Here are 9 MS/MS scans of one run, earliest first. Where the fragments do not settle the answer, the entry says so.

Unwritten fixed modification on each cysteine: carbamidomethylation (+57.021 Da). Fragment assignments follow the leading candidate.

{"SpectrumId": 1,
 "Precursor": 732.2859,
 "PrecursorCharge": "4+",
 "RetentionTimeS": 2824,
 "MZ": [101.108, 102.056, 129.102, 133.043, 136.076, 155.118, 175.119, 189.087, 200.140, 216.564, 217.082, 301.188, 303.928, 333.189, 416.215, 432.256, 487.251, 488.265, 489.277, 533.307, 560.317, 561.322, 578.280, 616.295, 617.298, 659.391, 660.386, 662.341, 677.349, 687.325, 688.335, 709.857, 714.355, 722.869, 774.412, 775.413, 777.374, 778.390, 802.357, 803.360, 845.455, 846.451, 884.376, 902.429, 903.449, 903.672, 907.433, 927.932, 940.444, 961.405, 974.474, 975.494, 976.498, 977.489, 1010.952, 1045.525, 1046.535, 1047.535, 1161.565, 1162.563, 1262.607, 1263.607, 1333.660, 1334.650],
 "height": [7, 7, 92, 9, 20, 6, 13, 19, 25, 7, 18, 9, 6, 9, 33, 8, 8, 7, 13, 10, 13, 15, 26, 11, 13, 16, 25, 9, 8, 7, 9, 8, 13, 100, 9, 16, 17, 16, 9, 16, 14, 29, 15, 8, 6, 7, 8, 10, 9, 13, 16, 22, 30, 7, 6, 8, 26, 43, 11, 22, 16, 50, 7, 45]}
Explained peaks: 101.108: imm. K | 102.056: imm. E | 133.043: imm. C(cam) | 136.076: imm. Y | 175.119: y1 | 189.087: a2 | 217.082: b2 | 333.189: y3 | 432.256: y4 | 533.307: y5 | 662.341: y6 | 777.374: y7 | 903.672: y22³⁺ | 940.444: y8
Candidates:
1. SECEACNCHGKAEECYYDETVASR selected as M+1	fairly confident, 85%
2. SECEACN(deam)CHGKAEECYYDETVASR	doubtful, 5%
Either deamidation, or the instrument picked a heavier isotope.
Molecular formula: C115H173N35O47S4 | Calculated mass: 2924.1106 Da | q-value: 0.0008

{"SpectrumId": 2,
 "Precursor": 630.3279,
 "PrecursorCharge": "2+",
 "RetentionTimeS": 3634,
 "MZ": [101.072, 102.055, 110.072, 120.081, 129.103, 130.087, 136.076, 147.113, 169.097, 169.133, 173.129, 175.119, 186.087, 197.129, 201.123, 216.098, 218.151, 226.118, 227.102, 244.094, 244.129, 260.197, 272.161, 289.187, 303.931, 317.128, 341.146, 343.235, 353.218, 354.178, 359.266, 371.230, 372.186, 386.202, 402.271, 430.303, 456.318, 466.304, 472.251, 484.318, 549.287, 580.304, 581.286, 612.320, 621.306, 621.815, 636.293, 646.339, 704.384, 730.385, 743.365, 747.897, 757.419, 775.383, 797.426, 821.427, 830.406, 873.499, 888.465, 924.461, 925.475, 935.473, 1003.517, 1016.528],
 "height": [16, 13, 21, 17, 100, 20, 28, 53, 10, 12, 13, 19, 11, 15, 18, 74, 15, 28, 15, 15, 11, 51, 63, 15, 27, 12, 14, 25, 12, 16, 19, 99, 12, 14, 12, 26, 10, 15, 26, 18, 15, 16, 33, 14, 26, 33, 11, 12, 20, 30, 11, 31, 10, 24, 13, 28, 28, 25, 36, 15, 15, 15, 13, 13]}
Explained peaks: 101.072: imm. Q | 102.055: imm. E | 129.103: y1-H2O | 130.087: y1-NH3 | 147.113: y1 | 201.123: y2-NH3 | 218.151: y2 | 226.118: b2-H2O | 227.102: b2-NH3 | 244.129: b2 | 272.161: y3-NH3 | 289.187: y3 | 354.178: b3-H2O | 372.186: b3 | 402.271: y4 | 621.815: p-NH3²⁺ | 646.339: y6 | 743.365: b6 | 775.383: y7 | 888.465: y8 | 1016.528: y9
Candidates:
1. (fo)-SKQLEEDIAAK	fairly confident, 90%
Molecular formula: C53H90N14O21 | Calculated mass: 1258.6405 Da | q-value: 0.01

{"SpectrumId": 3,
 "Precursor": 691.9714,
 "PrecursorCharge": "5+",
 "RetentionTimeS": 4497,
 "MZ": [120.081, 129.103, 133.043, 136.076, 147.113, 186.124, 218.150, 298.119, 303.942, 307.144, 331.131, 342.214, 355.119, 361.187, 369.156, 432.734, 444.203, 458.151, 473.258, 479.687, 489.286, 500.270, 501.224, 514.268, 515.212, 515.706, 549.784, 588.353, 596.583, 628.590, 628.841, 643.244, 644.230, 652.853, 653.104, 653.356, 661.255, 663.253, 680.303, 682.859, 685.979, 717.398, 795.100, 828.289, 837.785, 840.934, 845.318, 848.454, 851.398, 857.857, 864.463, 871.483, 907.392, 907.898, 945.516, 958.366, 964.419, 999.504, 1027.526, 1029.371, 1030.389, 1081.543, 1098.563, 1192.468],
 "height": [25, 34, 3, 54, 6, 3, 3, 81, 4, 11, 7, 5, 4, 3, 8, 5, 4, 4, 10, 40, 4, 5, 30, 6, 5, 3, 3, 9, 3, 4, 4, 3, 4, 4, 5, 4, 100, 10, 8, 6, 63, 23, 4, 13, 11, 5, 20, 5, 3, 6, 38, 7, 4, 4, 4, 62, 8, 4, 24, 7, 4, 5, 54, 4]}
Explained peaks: none
Candidates: unknown

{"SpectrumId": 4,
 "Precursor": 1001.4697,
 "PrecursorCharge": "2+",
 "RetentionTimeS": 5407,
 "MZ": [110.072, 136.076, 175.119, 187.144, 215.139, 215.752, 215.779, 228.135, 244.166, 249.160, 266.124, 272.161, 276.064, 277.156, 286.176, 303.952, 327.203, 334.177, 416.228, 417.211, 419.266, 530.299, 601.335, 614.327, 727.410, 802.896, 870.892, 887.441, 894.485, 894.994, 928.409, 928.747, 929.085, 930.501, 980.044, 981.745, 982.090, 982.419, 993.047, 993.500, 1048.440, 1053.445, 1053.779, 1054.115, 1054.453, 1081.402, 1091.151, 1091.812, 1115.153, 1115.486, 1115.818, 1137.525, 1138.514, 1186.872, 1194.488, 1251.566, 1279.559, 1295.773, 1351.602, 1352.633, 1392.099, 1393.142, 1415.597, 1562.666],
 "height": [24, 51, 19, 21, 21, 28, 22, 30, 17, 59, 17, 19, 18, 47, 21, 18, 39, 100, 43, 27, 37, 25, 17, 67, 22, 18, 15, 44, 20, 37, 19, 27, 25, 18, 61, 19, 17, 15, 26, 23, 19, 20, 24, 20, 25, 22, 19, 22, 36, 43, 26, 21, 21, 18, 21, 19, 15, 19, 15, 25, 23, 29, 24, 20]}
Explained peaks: none
Candidates: no reliable match

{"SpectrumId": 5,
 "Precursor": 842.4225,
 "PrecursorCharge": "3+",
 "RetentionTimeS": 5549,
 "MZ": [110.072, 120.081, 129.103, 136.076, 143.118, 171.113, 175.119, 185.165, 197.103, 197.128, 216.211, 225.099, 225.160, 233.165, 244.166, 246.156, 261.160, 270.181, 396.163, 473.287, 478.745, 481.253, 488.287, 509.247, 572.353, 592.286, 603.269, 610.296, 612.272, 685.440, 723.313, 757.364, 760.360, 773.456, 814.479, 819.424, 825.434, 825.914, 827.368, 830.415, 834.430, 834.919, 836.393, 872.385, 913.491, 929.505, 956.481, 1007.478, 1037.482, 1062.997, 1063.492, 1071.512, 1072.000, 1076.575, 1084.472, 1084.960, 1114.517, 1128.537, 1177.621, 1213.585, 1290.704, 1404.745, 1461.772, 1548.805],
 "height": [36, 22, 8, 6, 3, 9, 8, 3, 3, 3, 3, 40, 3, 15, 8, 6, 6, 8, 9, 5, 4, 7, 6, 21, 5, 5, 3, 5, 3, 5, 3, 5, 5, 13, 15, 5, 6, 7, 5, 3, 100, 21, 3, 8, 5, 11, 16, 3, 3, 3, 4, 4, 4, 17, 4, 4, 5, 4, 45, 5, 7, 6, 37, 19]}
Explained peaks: 110.072: imm. H | 120.081: imm. F | 129.103: y1-H2O | 143.118: a2 | 171.113: b2 | 270.181: b3 | 825.914: y14²⁺ | 913.491: y8 | 1007.478: y17²⁺ | 1062.997: y18-H2O²⁺ | 1063.492: y18-NH3²⁺ | 1072.000: y18²⁺ | 1128.537: y19²⁺ | 1213.585: y21²⁺
Candidates:
1. VAVIQ(deam)FSEDSKMEFPLNAHFSK	tentative, 55%
2. VAVIQFSEDSKMEFPLNAHFSK selected as M+1	doubtful, 10%
Either deamidation, or the instrument picked a heavier isotope.

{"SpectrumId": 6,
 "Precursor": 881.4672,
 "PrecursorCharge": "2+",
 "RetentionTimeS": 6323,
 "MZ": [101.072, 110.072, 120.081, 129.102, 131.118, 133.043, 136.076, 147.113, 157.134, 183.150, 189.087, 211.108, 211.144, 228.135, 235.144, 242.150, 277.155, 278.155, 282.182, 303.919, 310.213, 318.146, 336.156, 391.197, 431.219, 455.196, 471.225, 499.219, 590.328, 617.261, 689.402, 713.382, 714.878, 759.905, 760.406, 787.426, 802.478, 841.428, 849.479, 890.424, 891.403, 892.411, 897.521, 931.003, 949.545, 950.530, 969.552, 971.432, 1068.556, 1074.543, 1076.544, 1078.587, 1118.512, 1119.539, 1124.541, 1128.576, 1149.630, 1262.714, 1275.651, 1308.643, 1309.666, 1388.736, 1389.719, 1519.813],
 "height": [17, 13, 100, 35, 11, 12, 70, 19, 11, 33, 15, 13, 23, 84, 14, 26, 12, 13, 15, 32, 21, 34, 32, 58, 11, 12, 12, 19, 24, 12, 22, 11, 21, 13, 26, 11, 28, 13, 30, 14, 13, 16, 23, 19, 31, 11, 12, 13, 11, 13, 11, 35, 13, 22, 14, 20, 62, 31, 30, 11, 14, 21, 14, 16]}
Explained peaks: 120.081: imm. F | 129.102: y1-H2O | 136.076: imm. Y | 147.113: y1 | 189.087: b2 | 318.146: b3-H2O | 336.156: b3 | 471.225: a4 | 499.219: b4 | 590.328: y5 | 689.402: y6 | 713.382: y12²⁺ | 802.478: y7 | 949.545: y8 | 1078.587: y9 | 1149.630: y10 | 1262.714: y11
Candidates:
1. TSFYLAEFLVSEARK selected as M+1	confident, 99%
Molecular formula: C82H125N19O24 | Calculated mass: 1759.9145 Da | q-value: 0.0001

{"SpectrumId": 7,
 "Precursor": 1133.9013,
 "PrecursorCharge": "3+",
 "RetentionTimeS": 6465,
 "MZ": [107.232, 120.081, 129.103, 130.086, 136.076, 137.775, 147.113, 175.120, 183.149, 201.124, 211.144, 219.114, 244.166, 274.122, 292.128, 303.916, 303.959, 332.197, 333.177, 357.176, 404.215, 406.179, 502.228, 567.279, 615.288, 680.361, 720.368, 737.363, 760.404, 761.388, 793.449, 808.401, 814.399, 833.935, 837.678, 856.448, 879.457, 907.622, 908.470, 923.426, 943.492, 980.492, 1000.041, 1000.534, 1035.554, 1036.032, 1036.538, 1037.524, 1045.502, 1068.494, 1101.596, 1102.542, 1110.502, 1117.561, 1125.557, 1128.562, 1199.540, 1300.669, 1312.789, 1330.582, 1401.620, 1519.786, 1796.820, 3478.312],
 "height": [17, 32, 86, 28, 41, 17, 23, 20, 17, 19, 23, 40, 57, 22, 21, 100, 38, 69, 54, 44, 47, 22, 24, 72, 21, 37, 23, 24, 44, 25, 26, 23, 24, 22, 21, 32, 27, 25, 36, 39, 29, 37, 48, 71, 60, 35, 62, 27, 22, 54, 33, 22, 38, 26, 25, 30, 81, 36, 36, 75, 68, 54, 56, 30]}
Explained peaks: 129.103: y1-H2O | 130.086: y1-NH3 | 136.076: imm. Y | 147.113: y1 | 211.144: b2-NH3 | 292.128: int. GYA | 333.177: y3 | 357.176: int. AAVN(deam) | 404.215: y4 | 567.279: y5 | 680.361: y6 | 793.449: y7 | 908.470: y8 | 943.492: b19²⁺ | 1000.041: b20²⁺ | 1000.534: b20²⁺+i | 1035.554: b21²⁺ | 1068.494: y9 | 1199.540: y10 | 1330.582: y11 | 1401.620: y12
Candidates:
1. VKKPVIAAVN(deam)GYALGGGCELAMMCDIIYAGEK	leaning, 75%

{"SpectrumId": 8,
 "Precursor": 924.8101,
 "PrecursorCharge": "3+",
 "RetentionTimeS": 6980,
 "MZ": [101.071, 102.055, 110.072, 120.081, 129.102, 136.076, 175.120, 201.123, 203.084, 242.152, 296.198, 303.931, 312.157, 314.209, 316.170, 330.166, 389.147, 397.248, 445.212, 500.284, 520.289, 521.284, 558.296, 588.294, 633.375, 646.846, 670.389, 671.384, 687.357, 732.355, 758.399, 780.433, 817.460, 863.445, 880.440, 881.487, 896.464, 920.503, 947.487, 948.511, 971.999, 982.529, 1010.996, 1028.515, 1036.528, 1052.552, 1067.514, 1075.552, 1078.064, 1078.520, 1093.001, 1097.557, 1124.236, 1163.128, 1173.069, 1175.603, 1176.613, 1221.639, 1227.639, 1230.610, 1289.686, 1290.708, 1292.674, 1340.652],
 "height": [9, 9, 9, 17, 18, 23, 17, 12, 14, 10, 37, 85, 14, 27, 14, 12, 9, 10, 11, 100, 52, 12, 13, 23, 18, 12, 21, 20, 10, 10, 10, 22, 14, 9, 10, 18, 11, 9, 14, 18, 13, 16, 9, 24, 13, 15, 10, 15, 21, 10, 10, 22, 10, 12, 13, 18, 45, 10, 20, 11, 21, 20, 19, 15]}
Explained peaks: 102.055: imm. E | 120.081: imm. F | 175.120: y1 | 201.123: b2 | 296.198: b3-H2O | 314.209: b3 | 389.147: int. CID | 520.289: y4 | 633.375: y5 | 780.433: y6 | 881.487: y7 | 896.464: y15-H2O²⁺ | 982.529: y8 | 1097.557: y9 | 1173.069: y19²⁺ | 1340.652: y11
Candidates:
1. LSLLCIDFNKNLNEDTTFLPFTR selected as M+1	confident, 99%
Molecular formula: C125H195N31O38S | Calculated mass: 2770.4000 Da | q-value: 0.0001

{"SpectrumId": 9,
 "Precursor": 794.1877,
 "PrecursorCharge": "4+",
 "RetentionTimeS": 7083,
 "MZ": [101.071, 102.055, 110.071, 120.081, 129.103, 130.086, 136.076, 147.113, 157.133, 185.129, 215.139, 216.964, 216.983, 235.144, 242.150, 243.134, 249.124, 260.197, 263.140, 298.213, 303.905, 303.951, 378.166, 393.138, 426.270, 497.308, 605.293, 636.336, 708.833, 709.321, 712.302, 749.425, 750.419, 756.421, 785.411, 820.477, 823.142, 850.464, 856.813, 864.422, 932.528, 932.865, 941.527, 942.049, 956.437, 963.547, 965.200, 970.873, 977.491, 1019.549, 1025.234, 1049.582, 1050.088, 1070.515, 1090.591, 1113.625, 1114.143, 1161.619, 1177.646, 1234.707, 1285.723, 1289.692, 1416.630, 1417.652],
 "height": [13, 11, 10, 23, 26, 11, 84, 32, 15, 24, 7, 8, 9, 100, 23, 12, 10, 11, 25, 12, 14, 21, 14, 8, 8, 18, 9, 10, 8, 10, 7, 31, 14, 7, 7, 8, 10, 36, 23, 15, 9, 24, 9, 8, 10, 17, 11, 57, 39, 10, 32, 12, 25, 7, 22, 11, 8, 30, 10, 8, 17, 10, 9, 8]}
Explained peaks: 101.071: imm. Q | 102.055: imm. E | 129.103: y1-H2O | 130.086: y1-NH3 | 136.076: imm. Y | 147.113: y1 | 235.144: a2 | 260.197: y2 | 263.140: b2 | 298.213: int. LAL | 378.166: b3 | 605.293: b5 | 932.865: y24³⁺ | 942.049: y16²⁺ | 1050.088: y18²⁺ | 1114.143: y19²⁺ | 1234.707: y21²⁺ | 1285.723: y11
Candidates:
1. VYDNLTLQKTDLEIQ(deam)IEELNKDLALLK	doubtful, 30%
2. VYDNLTLQ(deam)KTDLEIQIEELNKDLALLK	doubtful, 20%
3. VYDNLTLQKTDLEIQIEELN(deam)KDLALLK	doubtful, 15%
4. VYDNLTLQKTDLEIQIEELNKDLALLK selected as M+1	doubtful, 15%

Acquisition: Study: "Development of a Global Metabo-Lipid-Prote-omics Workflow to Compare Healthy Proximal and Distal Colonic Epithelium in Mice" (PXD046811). Species of origin: Mus musculus. MTBE/MeOH/NH4Cl extraction; protein pellet lysed in urea, reduced, alkylated, trypsin digested, C18 desalted; nanoLC Q Exactive HF-X, DDA, positive mode. Recorded for this sample: genotype: wild type; health: healthy. Proteolytic enzyme: trypsin. Mass spectrometer Q Exactive HF-X, fragmentation HCD.